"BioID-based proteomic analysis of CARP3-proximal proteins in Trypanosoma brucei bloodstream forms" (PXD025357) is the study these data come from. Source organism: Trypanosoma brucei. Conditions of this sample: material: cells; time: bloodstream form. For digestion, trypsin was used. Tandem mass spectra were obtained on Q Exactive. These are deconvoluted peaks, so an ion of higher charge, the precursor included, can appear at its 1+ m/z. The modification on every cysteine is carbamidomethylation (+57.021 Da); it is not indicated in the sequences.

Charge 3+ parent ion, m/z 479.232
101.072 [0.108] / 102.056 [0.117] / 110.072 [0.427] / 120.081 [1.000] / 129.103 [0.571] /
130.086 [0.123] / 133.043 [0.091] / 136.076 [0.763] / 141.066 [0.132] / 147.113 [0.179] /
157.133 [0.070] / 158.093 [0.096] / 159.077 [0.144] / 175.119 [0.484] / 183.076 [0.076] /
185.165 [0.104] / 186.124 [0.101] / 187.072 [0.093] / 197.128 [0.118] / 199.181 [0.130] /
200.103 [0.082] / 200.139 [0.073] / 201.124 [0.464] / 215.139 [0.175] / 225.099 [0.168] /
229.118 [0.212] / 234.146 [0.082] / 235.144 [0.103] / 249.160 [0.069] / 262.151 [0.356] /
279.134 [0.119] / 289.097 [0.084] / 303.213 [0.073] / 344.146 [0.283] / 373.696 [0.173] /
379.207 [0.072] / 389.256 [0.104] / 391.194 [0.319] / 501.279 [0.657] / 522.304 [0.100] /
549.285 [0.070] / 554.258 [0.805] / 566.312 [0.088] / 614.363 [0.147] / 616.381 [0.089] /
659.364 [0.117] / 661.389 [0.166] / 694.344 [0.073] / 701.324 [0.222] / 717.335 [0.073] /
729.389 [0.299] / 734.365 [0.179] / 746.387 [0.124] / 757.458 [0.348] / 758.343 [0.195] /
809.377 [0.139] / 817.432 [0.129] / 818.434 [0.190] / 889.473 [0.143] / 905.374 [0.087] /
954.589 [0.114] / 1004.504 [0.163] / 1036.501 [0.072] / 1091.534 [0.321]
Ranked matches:
1. KFICQGFYESR as its M+1 isotope [90%]
Mods: only the fixed ones | Matched intensity: 39% | Bonds covered: 8 of 10 | Measured neutral mass: 1434.674 Da (M+1 peak)
Matched peaks: 175.12 [y1], 262.15 [y2], 391.19 [y3], 554.26 [y4], 701.32 [y5], 758.34 [y6], 389.26 [b3], 549.29 [b4], 734.37 [b6], 158.09 [y1-NH3], 186.12 [b3-H2O(2+)], 717.34 [b6-NH3], 101.07 [imm. Q], 102.06 [imm. E], 120.08 [imm. F], 133.04 [imm. C(cam)], 136.08 [imm. Y]